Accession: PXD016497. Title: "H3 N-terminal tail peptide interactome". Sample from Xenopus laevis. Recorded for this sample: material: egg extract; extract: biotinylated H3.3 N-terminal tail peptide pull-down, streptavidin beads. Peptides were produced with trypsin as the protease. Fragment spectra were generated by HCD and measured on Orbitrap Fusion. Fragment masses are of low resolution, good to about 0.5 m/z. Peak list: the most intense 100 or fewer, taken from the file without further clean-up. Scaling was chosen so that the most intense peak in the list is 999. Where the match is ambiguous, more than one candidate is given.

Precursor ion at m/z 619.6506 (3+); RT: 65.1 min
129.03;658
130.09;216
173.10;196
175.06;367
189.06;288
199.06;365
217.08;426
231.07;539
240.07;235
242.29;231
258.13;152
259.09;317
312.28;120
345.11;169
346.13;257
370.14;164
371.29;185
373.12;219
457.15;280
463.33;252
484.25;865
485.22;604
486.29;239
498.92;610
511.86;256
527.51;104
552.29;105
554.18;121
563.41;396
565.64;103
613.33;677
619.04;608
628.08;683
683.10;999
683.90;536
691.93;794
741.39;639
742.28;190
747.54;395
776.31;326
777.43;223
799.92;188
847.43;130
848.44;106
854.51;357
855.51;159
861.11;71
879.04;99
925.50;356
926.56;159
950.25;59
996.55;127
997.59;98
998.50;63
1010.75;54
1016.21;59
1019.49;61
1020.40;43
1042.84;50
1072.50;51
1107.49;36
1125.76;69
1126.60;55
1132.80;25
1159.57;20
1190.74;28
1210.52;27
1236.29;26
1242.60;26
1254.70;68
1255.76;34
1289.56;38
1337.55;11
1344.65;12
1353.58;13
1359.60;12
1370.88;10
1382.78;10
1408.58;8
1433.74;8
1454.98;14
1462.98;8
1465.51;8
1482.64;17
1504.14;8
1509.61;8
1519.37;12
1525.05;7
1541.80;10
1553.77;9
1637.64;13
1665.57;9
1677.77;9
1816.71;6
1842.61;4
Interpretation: [Gln->pyro-Glu]-QFSEQEEAALKEPIVR, 99%
Backbone bonds with an ion: 12 of 15
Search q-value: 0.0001
Interpreted peaks:
175.06: y1 +R
484.25: y4 +PIV
613.33: y5 +E
741.39: y6 +K
371.29: y6^2
854.51: y7 +L
925.50: y8 +A
463.33: y8^2
996.55: y9 +A
498.92: y9^2
1125.76: y10 +E
563.41: y10^2
1254.70: y11 +E
628.08: y11^2
1382.78: y12 +Q
691.93: y12^2
799.92: y14^2 +SE
259.09: b2 +[Gln->pyro-Glu]-QF
346.13: b3 +S
747.54: y13-H2O^2
457.15: b4-H2O
231.07: a2
742.28: y6 13C
855.51: y7 13C
926.56: y8 13C
997.59: y9 13C
1126.60: y10 13C
1255.76: y11 13C